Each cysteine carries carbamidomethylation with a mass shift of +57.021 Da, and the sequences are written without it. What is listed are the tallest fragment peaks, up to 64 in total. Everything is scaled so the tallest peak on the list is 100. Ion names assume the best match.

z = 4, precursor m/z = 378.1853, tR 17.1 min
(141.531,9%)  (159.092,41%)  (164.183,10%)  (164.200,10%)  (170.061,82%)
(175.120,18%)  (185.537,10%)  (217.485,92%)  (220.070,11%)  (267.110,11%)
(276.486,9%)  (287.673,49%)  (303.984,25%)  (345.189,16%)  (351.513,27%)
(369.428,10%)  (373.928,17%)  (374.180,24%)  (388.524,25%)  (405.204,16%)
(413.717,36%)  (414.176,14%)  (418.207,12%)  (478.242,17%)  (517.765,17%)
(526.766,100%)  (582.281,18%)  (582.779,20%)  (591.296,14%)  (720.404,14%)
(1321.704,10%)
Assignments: 159.092 (immonium W) | 175.120 (y1) | 267.110 (internal-EH) | 287.673 (y4^2) | 345.189 (y5^2) | 351.513 (y8^3) | 373.928 (p-17^4) | 374.180 (p-17^4 isotope) | 405.204 (y6-17^2) | 413.717 (y6^2) | 418.207 (y10^3) | 478.242 (y7^2) | 517.765 (y8-18^2) | 526.766 (y8^2) | 582.281 (y9-18^2) | 582.779 (y9-17^2) | 591.296 (y9^2)
Proposed peptide: WAAEPEHDDRKR
Conf.: confident
Alternative assignments: none
Modified residues: none
Calculated mass: 1508.7120 Da
Error: +0.0 ppm
Bond coverage: 8 of 11
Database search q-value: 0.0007
Source protein: Cytochrome c1, heme protein, mitochondrial (cyc1, Q3B7R0)
Position in protein: 258-269
Organism: Danio rerio

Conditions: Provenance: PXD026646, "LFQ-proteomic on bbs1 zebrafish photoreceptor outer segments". Material from Danio rerio was analysed. The protease used was trypsin. Mass spectrometer Q Exactive HF, fragmentation HCD.